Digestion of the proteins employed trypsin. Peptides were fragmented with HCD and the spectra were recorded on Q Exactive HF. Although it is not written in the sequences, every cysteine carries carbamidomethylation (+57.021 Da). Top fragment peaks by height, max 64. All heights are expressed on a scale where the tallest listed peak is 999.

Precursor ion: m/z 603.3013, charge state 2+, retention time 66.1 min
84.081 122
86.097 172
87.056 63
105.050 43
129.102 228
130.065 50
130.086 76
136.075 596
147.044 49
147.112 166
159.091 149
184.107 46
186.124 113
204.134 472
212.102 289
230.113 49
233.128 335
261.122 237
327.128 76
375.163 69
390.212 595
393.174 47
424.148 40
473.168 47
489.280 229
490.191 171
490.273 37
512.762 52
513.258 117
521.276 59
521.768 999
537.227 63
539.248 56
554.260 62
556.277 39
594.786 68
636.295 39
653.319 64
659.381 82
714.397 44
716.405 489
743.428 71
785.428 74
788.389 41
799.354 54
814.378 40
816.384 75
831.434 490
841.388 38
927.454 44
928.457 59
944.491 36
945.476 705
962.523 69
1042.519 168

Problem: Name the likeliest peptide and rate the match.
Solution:
1) YPNN[+0.9840]GGIVWGK (prob. 99%)

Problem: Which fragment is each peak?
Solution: y1 = 147.112; y2 = 204.134; y3 = 390.212; y4 = 489.280; y6 = 659.381; y7 = 716.405; y8 = 831.434; y9 = 945.476; y10 = 1042.519; y10 2+ = 521.768; b2 = 261.122; b3 = 375.163; b4 = 490.191; b8 = 816.384; y1-H2O = 129.102; y1-NH3 = 130.086; y2-H2O = 186.124; y9-NH3 = 928.457; y10-NH3 2+ = 513.258; b4-NH3 = 473.168; b8-NH3 = 799.354; a2 = 233.128; a8 = 788.389; prec-NH3 2+ = 594.786; int PN-CO = 184.107; int PN = 212.102; int PNN[+0.9840] = 327.128; imm(K-NH3) = 84.081; imm(L/I) = 86.097; imm(N) = 87.056; imm(Y) = 136.075; imm(W) = 159.091

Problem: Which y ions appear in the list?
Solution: y1, y2, y3, y4, y6, y7, y8, y9 and y10.

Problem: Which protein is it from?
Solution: Sucrase-isomaltase, intestinal (Mgam, A0A571BF69, Mus musculus), residues 1317 to 1327.

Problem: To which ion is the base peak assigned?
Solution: At m/z 521.768 the ion is y10 2+, which denotes the last 10 residues (PNNGGIVWGK), charge 2+.